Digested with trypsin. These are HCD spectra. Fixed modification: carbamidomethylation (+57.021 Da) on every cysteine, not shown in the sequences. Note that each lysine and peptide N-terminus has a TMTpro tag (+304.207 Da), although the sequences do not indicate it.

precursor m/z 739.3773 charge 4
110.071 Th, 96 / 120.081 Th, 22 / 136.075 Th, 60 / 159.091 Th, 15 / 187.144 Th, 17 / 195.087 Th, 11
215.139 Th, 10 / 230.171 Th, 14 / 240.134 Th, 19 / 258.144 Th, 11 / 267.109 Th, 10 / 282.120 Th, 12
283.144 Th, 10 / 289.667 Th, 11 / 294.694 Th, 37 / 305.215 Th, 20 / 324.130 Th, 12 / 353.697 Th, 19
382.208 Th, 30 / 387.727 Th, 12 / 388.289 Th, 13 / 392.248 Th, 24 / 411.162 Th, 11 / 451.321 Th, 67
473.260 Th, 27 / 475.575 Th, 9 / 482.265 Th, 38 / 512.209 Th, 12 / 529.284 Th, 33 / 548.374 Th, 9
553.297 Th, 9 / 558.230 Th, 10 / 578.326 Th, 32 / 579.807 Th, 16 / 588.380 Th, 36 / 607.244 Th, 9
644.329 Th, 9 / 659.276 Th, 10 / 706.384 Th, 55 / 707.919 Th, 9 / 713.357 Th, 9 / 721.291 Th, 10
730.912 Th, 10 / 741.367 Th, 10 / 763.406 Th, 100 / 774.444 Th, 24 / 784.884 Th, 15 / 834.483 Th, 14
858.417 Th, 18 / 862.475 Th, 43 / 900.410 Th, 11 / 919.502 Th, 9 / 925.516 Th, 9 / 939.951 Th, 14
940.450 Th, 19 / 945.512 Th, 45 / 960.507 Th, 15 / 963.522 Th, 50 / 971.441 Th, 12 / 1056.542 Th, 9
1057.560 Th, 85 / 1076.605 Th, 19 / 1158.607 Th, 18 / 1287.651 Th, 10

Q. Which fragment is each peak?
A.
y1 +K: 451.32
y2 +H: 588.38
y2^2+: 294.69
y4 +GE: 774.44
y4^2+: 387.73
y6 +GE: 960.51
y7 +P: 1057.56
y7^2+: 529.28
y8 +T: 1158.61
y8^2+: 579.81
y9 +E: 1287.65
y9^2+: 644.33
y10^3+ +H: 475.58
y11^2+ +G: 741.37
y12^2+ +S: 784.88
y13^2+ +F: 858.42
y14^2+ +Y: 939.95
b1 +S: 392.25
b2 +W: 578.33
b3 +Q: 706.38
b4 +G: 763.41
b5 +V: 862.48
b6 +T: 963.52
b7 +I: 1076.61
b6-18: 945.51
a5: 834.48
internal TI-28: 187.14
internal GH: 195.09
internal TI: 215.14
internal GVT-18: 240.13
internal GVT: 258.14
internal HE: 267.11
internal SGH: 282.12
internal GHE: 324.13
internal SGHE: 411.16
internal PGEGEH: 607.24
H immonium: 110.07
F immonium: 120.08
Y immonium: 136.08
W immonium: 159.09
whole tag: 305.22
y14^2+ isotope: 940.45

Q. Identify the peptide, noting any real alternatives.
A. SWQGVTIYFSGHETPGEGEHK 0.99

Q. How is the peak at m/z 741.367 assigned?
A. The peak at m/z 741.367 belongs to y11^2+, i.e. the last 11 residues (GHETPGEGEHK), charge 2+.

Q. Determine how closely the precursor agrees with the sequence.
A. The calculated m/z comes out at 739.3787, for an error of -1.9 ppm.

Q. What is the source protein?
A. 5'-3' exoribonuclease 1 (XRN1, Q8IZH2), residues 160 to 180.

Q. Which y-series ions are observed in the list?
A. y1, y2, y4, y6, y7, y8, y9, y10, y11, y12, y13 and y14.